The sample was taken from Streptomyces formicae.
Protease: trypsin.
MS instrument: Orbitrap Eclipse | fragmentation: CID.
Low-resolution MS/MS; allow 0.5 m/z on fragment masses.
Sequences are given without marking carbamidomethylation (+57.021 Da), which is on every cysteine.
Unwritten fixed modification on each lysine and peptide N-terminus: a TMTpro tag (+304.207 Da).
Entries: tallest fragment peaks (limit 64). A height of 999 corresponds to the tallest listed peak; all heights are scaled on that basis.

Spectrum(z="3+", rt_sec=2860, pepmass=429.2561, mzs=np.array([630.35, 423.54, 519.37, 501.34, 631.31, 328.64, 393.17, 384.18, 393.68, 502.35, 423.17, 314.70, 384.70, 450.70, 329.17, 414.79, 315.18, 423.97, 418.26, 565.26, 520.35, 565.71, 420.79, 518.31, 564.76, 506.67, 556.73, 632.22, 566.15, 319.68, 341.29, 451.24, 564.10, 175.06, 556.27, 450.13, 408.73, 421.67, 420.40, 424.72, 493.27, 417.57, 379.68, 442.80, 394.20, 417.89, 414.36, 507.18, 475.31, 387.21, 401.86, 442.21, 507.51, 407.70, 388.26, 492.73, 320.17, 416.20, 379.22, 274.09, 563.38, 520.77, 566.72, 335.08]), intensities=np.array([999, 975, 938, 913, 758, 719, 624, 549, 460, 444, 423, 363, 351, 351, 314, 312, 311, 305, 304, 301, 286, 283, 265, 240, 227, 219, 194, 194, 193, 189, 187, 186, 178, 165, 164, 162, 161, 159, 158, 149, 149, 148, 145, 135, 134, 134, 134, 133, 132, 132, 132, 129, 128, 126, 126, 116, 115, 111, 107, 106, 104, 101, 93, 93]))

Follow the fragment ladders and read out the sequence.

A precursor at m/z 429.2561 with charge 3+ means a neutral mass of 1284.746 Da.

Reading the y ions from the C-terminus, with water plus a proton (19.018) as the start:
y1 175.06: +156.04 = R
y2 274.09: +99.03 = V
y3 387.21: +113.12 = L/I
y4 501.34: +114.13 = N
y5 630.35: +129.01 = E
The gap from the last y ion to the whole peptide (MH+) is 655.40, which corresponds to a gap that this step does not resolve

b fragments, read from the N-terminus, starting with one proton (1.007):
b1 418.26: +417.25 = L/I with the terminal +304.21
b2 519.37: +101.11 = T

Given the precursor mass, the b ion at 519.37 and the y ion at 630.35 break bonds that are 137.04 apart: H

LTHENIVR is the matched peptide, and its calculated mass is 1284.747 Da. The steps do not tell L from I, so the letters chosen there are not shown by the ladders.

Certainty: 99%
Fragment ions:
175.06 → y_1
274.09 → y_2
387.21 → y_3
501.34 → y_4
630.35 → y_5
384.18 → y_6^2
418.26 → b_1
519.37 → b_2
393.17 → b_4^2
450.70 → b_5^2
556.27 → b_7^2
423.54 → precursor-H2O^3
520.35 → b_2 iso1